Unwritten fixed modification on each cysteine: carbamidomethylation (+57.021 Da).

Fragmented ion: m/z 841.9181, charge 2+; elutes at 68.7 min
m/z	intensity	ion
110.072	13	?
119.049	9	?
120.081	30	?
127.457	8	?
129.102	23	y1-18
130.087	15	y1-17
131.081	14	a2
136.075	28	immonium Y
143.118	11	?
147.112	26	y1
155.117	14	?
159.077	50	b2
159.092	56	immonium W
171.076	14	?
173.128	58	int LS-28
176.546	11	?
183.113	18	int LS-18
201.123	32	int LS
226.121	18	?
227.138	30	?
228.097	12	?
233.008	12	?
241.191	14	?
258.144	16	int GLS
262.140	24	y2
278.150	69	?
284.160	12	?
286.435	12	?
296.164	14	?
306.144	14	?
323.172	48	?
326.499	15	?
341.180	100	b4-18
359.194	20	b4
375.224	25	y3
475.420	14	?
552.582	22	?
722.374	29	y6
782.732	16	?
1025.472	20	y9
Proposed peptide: TGLSLWDTSPSYIDK
P(correct): 0.99
Theoretical neutral mass: 1681.8199 Da
Matched intensity: 56%
Backbone bonds with an ion: 7 of 14
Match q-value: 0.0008
From protein: Serine/threonine-protein kinase Chk1 (CHEK1, O14757)
Residues: 323-337
Observed mass: 1681.822 Da

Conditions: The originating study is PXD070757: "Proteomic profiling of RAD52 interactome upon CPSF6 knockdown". Sample species: Homo sapiens. Experimental condition: strain: HEK293T; material: cells; genotype: control shRNA; extract: anti-FLAG immunoprecipitation. Peptides were generated by digestion with trypsin. Acquired on Q Exactive with HCD.